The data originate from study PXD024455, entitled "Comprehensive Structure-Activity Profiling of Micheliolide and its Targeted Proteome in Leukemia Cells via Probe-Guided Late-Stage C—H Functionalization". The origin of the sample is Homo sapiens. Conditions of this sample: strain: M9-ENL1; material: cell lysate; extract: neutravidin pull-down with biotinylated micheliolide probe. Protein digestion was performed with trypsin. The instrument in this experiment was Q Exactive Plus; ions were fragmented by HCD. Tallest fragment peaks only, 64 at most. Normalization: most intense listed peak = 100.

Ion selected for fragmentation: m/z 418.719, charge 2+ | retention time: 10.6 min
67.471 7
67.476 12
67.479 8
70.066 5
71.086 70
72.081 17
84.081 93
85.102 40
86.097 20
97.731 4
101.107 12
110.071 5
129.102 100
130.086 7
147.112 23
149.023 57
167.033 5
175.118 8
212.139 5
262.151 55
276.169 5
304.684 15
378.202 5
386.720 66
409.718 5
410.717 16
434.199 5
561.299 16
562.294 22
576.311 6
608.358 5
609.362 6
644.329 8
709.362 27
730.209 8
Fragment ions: 72.081 = imm(V), 84.081 = imm(K-NH3), 101.107 = a1, 175.118 = y1, 212.139 = b2-CH4SO, 262.151 = y2, 386.720 = precursor-CH4SO²⁺, 409.718 = precursor-H2O²⁺, 561.299 = y5
Possible sequences:
* KM[+15.9949]AVESR, probability 90%
Mods: oxidation on M2
Calculated mass: 835.4222 Da
Share of listed intensity explained: 36%
Source protein: Isoform 2 of Histone deacetylase complex subunit SAP18 (SAP18, O00422-2)
Position in protein: 19-25
Species: Homo sapiens
Neutral mass: 835.423 Da